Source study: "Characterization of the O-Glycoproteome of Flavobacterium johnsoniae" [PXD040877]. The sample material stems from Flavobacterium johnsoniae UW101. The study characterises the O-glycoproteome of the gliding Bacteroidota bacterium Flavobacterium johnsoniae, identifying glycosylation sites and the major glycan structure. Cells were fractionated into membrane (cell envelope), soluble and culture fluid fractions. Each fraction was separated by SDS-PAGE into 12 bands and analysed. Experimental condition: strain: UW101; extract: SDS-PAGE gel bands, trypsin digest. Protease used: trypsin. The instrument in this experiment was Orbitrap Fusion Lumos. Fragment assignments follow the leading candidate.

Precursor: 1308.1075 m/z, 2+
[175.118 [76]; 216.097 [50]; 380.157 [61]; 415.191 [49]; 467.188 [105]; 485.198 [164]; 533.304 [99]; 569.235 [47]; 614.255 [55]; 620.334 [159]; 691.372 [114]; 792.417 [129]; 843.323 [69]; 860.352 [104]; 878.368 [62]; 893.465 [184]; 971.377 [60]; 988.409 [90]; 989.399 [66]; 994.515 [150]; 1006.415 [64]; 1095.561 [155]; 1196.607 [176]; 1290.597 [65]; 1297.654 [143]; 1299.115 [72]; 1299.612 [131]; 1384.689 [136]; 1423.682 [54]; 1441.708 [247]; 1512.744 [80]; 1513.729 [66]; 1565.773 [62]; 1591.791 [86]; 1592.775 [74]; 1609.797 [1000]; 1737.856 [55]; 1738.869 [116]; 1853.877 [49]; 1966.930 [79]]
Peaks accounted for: [(175.118, "y1 +R"), (533.304, "y5"), (620.334, "y6 +S"), (691.372, "y7 +A"), (792.417, "y8 +T"), (893.465, "y9 +T"), (994.515, "y10 +T"), (1095.561, "y11 +T"), (1196.607, "y12 +T"), (1297.654, "y13 +T"), (1384.689, "y14 +S"), (1441.708, "y15 +G"), (1512.744, "y16 +A"), (1609.797, "y17 +P"), (1737.856, "y18 +Q"), (1966.930, "y20 +ND"), (415.191, "b4"), (878.368, "b8"), (1006.415, "b9 +Q"), (1591.791, "y17-18"), (1592.775, "y17-17"), (485.198, "b5-17"), (860.352, "b8-18"), (988.409, "b9-18"), (989.399, "b9-17"), (216.097, "internal-TN")]
Proposed sequence: QATNSFNDQPAGSTTTTTTASGTTVR (secure, 99%)
Modified residues: none | Formula: C105H171N33O45 | Precursor mass error: -3.9 ppm | Intensity explained: 79% | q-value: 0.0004 | Source protein: Porin (Fjoh_1779, A5FJ03) | Observed mass: 2614.200 Da | Cleavage: one end was not made by the enzyme | Order not fixed by the main ion series: Q1-N4, S5-F6, N7-D8, G22-V25